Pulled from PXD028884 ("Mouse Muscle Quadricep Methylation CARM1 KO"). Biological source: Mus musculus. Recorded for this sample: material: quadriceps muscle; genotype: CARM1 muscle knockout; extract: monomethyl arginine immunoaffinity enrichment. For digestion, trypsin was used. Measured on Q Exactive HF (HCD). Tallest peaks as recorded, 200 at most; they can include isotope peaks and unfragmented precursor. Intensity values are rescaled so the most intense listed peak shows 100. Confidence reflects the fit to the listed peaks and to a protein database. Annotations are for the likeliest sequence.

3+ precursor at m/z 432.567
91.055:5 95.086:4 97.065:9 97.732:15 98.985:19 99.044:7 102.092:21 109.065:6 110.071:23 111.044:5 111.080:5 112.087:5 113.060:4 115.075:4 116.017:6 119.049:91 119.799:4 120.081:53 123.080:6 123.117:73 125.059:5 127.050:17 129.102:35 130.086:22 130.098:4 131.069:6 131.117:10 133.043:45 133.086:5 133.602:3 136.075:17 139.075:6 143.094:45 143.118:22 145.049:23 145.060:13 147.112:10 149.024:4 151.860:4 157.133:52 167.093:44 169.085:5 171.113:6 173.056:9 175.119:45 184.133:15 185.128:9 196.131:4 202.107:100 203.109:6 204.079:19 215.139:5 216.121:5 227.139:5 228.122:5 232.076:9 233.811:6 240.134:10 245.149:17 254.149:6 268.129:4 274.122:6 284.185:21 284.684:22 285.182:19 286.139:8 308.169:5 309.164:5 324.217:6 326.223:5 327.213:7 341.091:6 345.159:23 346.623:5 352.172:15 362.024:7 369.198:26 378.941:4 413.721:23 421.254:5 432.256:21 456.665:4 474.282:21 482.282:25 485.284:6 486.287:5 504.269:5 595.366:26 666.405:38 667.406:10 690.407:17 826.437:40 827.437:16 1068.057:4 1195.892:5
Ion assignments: y1 (175.119) | y2 (369.198) | y3 (482.282) | y4 (595.366) | y5 (666.405) | y6 (826.437) | y6 2+ (413.721) | b2 (173.056) | b3 (286.139) | y2-NH3 (352.172) | b3-H2O (268.129) | a2 (145.060) | internal ALC(cam) (345.159) | internal LIH(cam) (421.254) | immonium H (110.071) | immonium R-NH3 (112.087) | immonium C(cam) (133.043) | y5 isotope (667.406) | y6 isotope (827.437)
Peptide candidates:
  DGLALC(cam)ALIH(cam)R: 90%
Molecular formula: C55H94N18O16S | Theoretical neutral mass: 1294.6816 Da | Explained intensity: 26% | Bond coverage: 8 of 10 | Organism: Mus musculus | Observed mass: 1294.679 Da | Order not fixed by the main ion series: D1-G2, A4-L5